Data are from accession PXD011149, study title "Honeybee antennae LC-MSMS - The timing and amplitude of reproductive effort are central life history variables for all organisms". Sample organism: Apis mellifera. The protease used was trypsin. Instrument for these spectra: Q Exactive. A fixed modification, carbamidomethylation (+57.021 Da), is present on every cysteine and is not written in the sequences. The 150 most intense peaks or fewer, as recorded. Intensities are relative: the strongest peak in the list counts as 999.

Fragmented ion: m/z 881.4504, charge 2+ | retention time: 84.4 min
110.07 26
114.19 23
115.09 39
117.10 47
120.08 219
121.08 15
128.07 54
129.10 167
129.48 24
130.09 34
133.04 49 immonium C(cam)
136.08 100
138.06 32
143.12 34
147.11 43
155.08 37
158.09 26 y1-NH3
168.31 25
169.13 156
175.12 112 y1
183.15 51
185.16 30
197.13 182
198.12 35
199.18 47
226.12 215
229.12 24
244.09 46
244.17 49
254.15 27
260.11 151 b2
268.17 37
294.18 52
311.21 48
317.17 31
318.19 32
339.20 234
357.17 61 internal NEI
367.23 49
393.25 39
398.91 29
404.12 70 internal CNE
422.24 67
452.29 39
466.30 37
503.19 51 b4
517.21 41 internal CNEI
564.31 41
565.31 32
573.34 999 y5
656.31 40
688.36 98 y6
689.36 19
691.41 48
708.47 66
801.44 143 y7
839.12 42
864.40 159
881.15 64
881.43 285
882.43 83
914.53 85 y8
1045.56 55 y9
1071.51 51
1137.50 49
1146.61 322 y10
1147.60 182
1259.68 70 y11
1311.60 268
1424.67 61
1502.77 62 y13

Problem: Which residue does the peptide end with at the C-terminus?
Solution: R = arginine.

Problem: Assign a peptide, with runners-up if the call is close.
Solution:
- VCNEITMILDPTSLR [99%]

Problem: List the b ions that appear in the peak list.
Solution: b2 and b4.

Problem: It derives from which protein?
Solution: NADH dehydrogenase [ubiquinone] 1 alpha subcomplex subunit 10, mitochondrial (413340, A0A7M7R8F1), residues 57 to 71.

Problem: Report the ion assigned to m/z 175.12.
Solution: For m/z 175.12, the assignment is y1: the last residue (R), charge 1+.